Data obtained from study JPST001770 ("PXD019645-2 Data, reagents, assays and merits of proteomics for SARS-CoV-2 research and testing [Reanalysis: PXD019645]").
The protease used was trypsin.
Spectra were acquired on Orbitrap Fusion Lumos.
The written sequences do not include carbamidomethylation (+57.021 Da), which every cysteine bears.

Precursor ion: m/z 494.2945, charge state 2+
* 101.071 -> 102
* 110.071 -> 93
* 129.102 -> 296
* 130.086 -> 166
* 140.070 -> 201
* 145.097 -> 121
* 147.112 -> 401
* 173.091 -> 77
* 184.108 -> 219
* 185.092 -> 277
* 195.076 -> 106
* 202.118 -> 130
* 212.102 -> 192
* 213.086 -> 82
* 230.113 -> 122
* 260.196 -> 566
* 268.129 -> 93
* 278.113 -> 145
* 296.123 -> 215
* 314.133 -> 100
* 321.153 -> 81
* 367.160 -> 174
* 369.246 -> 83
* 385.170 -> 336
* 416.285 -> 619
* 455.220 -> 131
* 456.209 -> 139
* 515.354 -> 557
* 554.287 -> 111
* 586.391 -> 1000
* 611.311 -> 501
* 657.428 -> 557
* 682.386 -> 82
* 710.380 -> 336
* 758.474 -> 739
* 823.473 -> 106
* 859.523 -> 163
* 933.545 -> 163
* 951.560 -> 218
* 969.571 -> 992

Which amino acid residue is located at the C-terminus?
Lysine (K).

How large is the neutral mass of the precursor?
That works out to 986.574 Da: (m/z − 1.00728) × 2.

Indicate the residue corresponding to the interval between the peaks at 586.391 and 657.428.
Subtraction gives 71.037, which matches the residue mass of alanine (A) (71.037).

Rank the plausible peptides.
QTTAAVGVLK, probability 0.99

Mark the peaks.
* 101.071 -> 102 a1
* 110.071 -> 93 n/a
* 129.102 -> 296 y1-H2O
* 130.086 -> 166 y1-NH3
* 140.070 -> 201 n/a
* 145.097 -> 121 int. TA-CO
* 147.112 -> 401 y1
* 173.091 -> 77 int. TA
* 184.108 -> 219 n/a
* 185.092 -> 277 n/a
* 195.076 -> 106 n/a
* 202.118 -> 130 a2
* 212.102 -> 192 b2-H2O
* 213.086 -> 82 b2-NH3
* 230.113 -> 122 b2
* 260.196 -> 566 y2
* 268.129 -> 93 n/a
* 278.113 -> 145 n/a
* 296.123 -> 215 n/a
* 314.133 -> 100 b3-NH3
* 321.153 -> 81 n/a
* 367.160 -> 174 n/a
* 369.246 -> 83 int. VGVL
* 385.170 -> 336 b4-NH3
* 416.285 -> 619 y4
* 455.220 -> 131 b5-H2O
* 456.209 -> 139 b5-NH3
* 515.354 -> 557 y5
* 554.287 -> 111 b6-H2O
* 586.391 -> 1000 y6
* 611.311 -> 501 b7-H2O
* 657.428 -> 557 y7
* 682.386 -> 82 n/a
* 710.380 -> 336 b8-H2O
* 758.474 -> 739 y8
* 823.473 -> 106 b9-H2O
* 859.523 -> 163 y9
* 933.545 -> 163 n/a
* 951.560 -> 218 n/a
* 969.571 -> 992 n/a

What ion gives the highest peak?
Identity of m/z 586.391: y6 - the last 6 residues (AVGVLK), charge 1+.

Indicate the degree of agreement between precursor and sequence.
m/z (calc) = 494.2953; error = -1.6 ppm.

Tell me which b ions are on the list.
b2.

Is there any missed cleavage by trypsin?
None.